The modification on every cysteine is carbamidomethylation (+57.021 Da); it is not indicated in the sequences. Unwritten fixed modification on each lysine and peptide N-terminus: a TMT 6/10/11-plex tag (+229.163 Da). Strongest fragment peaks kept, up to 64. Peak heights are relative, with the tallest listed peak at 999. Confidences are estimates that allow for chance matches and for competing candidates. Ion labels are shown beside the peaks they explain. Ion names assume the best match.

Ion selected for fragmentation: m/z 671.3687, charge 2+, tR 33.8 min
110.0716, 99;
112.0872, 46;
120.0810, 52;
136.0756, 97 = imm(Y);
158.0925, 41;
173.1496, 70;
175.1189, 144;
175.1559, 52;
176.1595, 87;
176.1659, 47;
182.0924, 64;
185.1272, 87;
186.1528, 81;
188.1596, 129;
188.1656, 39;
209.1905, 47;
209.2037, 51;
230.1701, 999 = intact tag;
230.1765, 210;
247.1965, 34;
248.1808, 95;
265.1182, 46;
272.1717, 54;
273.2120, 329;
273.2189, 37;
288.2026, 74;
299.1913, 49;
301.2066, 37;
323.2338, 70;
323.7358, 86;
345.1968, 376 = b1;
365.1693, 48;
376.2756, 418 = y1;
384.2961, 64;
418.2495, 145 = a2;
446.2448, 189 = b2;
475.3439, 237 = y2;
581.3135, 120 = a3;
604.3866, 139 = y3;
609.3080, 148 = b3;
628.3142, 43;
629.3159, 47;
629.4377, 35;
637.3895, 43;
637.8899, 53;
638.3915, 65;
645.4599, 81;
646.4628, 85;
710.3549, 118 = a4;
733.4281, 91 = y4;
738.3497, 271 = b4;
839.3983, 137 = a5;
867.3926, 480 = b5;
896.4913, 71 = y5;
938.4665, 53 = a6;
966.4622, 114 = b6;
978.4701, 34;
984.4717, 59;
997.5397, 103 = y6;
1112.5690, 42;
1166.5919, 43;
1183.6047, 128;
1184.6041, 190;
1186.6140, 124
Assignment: DTYEEVK
How sure: confident, 99%
Next best: n/a
Molecular formula: C54[13C]8H98N10[15N]2O20
Monoisotopic mass: 1340.7229 Da
Share of listed intensity explained: 56%
Cleavages seen: 6 of 6
Source protein: Ethanolamine-phosphate cytidylyltransferase (PCYT2, Q99447)
Species: Homo sapiens
Observed mass: 1340.723 Da
Residues whose order the peaks leave open: none

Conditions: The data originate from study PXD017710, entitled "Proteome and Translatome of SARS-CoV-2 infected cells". organism=Homo sapiens. Sample details: run type: fraction series; material: cells; fraction: 2. For digestion, trypsin was used. Instrument: Q Exactive HF, HCD.